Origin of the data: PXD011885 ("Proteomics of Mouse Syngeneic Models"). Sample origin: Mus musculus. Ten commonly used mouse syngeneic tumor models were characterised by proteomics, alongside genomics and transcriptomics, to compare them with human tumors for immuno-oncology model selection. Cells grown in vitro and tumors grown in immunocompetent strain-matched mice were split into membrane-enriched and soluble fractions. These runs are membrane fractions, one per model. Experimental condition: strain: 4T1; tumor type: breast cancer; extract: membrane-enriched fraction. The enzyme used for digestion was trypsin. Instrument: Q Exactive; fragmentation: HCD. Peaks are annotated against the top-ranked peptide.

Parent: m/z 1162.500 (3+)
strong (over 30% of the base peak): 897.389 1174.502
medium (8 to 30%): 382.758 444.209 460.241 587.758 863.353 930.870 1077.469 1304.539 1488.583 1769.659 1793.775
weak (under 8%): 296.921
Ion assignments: b5 at 444.209 | y4 at 460.241 | y10^2 at 587.758 | y7 at 863.353 | y9 at 1077.469 | y10 at 1174.502 | b15-NH3 at 1488.583
Possible sequences:
1. GEASVTNDNQSESSVSTPSASFEPDVC[Carbamidomethyl]ENPESK (60%)
Neutral mass: 3484.478 Da